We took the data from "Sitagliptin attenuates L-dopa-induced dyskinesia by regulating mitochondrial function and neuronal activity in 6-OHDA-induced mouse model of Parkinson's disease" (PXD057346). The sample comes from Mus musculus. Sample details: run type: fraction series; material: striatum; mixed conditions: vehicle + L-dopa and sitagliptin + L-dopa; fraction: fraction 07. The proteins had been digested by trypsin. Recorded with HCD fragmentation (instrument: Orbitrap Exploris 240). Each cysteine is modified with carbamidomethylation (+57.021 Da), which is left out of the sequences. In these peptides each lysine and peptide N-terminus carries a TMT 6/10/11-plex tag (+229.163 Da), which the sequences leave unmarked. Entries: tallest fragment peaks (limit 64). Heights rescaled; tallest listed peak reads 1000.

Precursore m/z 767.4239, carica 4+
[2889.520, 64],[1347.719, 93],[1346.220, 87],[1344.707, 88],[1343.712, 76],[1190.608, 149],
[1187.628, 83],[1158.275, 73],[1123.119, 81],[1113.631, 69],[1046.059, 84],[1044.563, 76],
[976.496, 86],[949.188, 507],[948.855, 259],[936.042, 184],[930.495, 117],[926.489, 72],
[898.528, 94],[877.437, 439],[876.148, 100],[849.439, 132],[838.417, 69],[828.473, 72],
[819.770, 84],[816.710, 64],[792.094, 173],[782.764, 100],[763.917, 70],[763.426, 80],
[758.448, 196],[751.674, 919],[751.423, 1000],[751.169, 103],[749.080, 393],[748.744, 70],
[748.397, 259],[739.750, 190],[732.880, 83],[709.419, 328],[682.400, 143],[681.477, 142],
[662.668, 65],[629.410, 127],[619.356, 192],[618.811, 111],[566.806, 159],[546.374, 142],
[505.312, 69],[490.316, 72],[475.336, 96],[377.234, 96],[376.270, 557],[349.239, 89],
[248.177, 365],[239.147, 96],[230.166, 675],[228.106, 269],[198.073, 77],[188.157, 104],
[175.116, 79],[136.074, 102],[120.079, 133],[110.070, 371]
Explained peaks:
y1: 376.270
y2: 475.336
y3: 546.374
b1: 377.234
b2: 490.316
b3: 619.356
b4: 748.397
b5: 877.437
b6: 976.496
b7^2: 566.806
b15^2: 1123.119
b15^3: 749.080
b16^3: 792.094
y4-64: 629.410
y5-64: 758.448
y7-64: 930.495
y9-64: 1190.608
b11-17^2: 898.528
a1: 349.239
a5: 849.439
prec-64^4: 751.423
int(PLLK): 681.477
immonium F: 120.079
immonium Y: 136.074
whole tag: 230.166
prec-64^4+i: 751.674
Match: FLEEEVRPLLKPYGN(deam)EM(ox)AVK - likely
Neutral mass: 3065.666 Da